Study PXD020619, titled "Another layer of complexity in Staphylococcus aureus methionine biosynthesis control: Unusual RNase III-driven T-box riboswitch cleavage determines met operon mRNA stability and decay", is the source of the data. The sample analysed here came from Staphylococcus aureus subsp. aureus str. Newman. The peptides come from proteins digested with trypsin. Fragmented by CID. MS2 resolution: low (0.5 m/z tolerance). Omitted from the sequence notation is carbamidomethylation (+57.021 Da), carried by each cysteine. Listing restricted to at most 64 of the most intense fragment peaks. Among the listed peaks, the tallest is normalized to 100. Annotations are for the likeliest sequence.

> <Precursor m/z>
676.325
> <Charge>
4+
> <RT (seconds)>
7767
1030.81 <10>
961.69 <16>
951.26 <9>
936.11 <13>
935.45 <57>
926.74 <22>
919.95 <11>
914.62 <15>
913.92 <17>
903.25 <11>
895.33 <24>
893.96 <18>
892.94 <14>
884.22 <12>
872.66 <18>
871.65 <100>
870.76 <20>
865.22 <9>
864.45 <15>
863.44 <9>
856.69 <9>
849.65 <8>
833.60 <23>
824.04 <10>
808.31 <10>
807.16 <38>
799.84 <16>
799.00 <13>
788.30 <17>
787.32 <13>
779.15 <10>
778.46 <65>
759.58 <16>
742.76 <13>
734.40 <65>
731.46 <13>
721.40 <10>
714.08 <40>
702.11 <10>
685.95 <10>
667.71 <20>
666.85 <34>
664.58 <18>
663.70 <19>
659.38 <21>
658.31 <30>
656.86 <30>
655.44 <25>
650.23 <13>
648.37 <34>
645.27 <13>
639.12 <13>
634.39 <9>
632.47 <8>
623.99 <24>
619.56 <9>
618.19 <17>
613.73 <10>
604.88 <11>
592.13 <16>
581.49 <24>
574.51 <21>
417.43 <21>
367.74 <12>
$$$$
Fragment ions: {"y6": 721.40, "y11(2+)": 648.37, "y12(2+) +M": 714.08, "y13(2+) +E": 778.46, "y14(2+) +W": 871.65, "y21(3+)": 807.16, "b7": 734.40, "b8 +V": 833.60, "b9 +Q": 961.69, "b10(2+) +W": 574.51, "b11(2+) +E": 639.12}
Sequence: HFAGSYAVQWEMINYALNHGIDR[Label:13C(6)15N(4)] (probable)
Modifications: a heavy SILAC label on R23; Theoretical neutral mass: 2701.2735 Da; Explained intensity: 33%; Cleavages seen: 8 of 22; Neutral mass: 2701.271 Da; Stretches of unproven order: H1-F2, A3-A7, I13-L17, N18-R23